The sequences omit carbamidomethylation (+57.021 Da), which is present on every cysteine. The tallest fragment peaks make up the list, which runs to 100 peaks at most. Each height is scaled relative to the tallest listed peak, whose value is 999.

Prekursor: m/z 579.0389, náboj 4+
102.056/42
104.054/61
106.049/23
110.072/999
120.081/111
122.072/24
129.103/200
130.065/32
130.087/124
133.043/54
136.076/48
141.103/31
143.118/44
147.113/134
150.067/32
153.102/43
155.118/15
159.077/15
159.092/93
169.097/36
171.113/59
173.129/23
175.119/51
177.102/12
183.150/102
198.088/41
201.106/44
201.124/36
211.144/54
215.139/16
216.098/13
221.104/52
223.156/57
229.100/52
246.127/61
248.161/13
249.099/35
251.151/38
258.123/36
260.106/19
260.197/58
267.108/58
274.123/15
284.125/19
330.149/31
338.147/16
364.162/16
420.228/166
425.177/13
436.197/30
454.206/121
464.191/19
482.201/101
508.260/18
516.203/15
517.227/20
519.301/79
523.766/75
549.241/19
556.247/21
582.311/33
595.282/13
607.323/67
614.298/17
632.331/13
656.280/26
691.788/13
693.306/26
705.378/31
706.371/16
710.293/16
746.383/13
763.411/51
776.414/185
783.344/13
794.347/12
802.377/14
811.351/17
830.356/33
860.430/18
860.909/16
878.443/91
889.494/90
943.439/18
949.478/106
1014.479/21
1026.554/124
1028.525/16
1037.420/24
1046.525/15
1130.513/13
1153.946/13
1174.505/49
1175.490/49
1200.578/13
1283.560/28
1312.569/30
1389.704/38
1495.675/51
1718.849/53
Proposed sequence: IGSAEHPMTPEHHIAWVCLK
Confidence in the match: 99%
Modifications: only the fixed ones
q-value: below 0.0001
Measured neutral mass: 2312.126 Da
Fragment ions: 102.056 is immonium E; 104.054 is immonium M; 110.072 is immonium H; 129.103 is y1-H2O; 130.087 is y1-NH3; 133.043 is immonium C(cam); 143.118 is a2; 147.113 is y1; 153.102 is b2-H2O; 159.077 is int SA; 159.092 is immonium W; 171.113 is b2; 198.088 is int GSA-H2O; 201.106 is int PM-CO; 216.098 is int GSA; 223.156 is int HI-CO; 229.100 is int PM; 246.127 is int CL-CO; 249.099 is int EH-H2O; 251.151 is int HI; 258.123 is int AW; 260.106 is int VC; 260.197 is y2; 267.108 is int EH; 274.123 is int CL; 330.149 is int PMT; 338.147 is int AEH; 364.162 is int EHP; 420.228 is y3; 425.177 is int SAEH; 517.227 is int AWVC; 519.301 is y4; 556.247 is int PMTPE; 582.311 is y9++; 595.282 is b6; 693.306 is int PMTPEH; 705.378 is y5; 776.414 is y6; 889.494 is y7; 1026.554 is y8; 1389.704 is y11; 1718.849 is y14

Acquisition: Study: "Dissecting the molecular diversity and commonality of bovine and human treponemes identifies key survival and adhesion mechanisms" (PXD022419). Recorded for this sample: material: cell pellet. Peptides were produced with trypsin as the protease. The mass spectrometer used for acquisition was Q Exactive.